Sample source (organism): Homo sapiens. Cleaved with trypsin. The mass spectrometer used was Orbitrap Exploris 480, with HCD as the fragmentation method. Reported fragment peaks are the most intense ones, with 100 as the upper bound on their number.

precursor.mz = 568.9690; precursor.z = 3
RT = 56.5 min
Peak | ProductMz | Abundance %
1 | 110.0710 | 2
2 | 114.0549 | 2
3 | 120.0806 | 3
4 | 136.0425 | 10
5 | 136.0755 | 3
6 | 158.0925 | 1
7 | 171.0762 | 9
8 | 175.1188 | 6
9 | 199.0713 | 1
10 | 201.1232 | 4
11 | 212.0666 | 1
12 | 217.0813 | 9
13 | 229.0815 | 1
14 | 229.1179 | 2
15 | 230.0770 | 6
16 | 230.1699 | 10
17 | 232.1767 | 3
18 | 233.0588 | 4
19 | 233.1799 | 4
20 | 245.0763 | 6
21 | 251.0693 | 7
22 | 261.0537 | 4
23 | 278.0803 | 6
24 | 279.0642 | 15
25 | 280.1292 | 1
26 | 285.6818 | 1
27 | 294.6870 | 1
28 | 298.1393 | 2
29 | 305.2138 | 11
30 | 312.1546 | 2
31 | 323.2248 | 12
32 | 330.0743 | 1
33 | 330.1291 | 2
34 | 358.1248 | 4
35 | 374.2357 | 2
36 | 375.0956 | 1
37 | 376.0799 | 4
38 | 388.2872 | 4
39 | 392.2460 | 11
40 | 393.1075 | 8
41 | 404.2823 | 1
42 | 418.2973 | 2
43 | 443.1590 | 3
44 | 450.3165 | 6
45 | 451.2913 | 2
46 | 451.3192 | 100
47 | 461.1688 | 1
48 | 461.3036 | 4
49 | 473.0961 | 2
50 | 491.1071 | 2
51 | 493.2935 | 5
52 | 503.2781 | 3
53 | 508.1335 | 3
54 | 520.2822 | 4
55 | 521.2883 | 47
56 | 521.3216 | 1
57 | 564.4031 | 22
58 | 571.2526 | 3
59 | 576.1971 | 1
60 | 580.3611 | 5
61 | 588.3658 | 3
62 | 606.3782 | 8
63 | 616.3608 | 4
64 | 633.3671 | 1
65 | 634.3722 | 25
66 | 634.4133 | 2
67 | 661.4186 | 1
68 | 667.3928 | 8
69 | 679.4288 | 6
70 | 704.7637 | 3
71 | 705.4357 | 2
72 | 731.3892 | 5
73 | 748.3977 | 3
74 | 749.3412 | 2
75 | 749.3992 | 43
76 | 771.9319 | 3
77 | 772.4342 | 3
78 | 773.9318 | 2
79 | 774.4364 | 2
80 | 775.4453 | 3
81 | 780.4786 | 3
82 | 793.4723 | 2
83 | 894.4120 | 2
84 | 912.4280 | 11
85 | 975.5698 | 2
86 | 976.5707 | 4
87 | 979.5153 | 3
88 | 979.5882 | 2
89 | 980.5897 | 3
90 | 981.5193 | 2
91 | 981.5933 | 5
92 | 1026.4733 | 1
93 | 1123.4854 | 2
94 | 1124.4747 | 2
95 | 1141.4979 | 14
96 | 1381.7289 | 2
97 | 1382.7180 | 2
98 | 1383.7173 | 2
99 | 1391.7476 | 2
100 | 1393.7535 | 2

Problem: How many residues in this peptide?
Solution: A total of 9 residues.

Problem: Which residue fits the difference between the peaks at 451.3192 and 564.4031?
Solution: Difference 113.0839, in line with leucine or isoleucine (L/I) (residue mass 113.0841).

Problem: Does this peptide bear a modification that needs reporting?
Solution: Yes, it carries a TMTpro tag on the N-terminus, dioxidation on M5 and a TMTpro tag on K9.

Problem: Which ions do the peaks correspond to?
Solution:
m/z 451.3192: y1 +K[+304.2071]
m/z 564.4031: y2 +I
m/z 679.4288: y3 +D
m/z 793.4723: y4 +N
m/z 392.2460: b1 +[+304.2071]-S
m/z 521.2883: b2 +E
m/z 634.3722: b3 +I
m/z 749.3992: b4 +D
m/z 912.4280: b5 +M[+31.9898]
m/z 1026.4733: b6 +N
m/z 1141.4979: b7 +D
m/z 661.4186: y3-H2O
m/z 503.2781: b2-H2O
m/z 616.3608: b3-H2O
m/z 731.3892: b4-H2O
m/z 894.4120: b5-H2O
m/z 1123.4854: b7-H2O
m/z 1124.4747: b7-NH3
m/z 493.2935: a2
m/z 606.3782: a3
m/z 201.1232: int ID-CO
m/z 229.1179: int ID
m/z 230.0770: int ND
m/z 251.0693: int DM[+31.9898]-CO
m/z 278.0803: int M[+31.9898]N
m/z 279.0642: int DM[+31.9898]
m/z 393.1075: int DM[+31.9898]N
m/z 508.1335: int DM[+31.9898]ND
m/z 305.2138: whole tag

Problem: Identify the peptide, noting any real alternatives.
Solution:
1. [+304.2071]-SEIDM[+31.9898]NDIK[+304.2071], strong, 90%

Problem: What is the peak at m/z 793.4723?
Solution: Ion: y4. m/z: 793.4723. Corresponds to the last 4 residues (NDIK), charge 1+.